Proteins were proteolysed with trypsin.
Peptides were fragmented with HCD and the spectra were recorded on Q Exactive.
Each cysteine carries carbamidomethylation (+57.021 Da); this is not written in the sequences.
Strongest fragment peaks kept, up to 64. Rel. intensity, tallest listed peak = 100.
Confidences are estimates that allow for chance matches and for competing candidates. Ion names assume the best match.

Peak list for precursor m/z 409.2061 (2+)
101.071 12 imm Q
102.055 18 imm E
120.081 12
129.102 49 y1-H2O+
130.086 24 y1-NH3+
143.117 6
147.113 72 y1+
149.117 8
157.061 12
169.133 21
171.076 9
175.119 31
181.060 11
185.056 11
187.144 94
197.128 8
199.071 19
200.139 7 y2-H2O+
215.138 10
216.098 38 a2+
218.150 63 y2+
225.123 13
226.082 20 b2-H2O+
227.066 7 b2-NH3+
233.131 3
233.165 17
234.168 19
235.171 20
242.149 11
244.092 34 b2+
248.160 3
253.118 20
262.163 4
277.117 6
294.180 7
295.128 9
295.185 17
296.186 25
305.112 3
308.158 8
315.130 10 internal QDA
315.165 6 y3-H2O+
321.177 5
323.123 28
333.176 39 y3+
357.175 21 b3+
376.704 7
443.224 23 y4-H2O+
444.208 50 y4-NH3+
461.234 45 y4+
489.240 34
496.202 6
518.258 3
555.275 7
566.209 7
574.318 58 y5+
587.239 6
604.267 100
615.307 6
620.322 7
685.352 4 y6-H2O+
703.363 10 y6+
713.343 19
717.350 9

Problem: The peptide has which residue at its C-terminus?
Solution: Lysine, i.e. K.

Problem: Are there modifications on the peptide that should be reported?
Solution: No, none to report.

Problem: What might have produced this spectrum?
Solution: {"NELQDAK": 0.99}

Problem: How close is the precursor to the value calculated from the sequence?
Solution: m/z (calc) = 409.2061; error = -0.1 ppm.

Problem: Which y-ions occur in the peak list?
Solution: y1, y2, y3, y4, y5 and y6.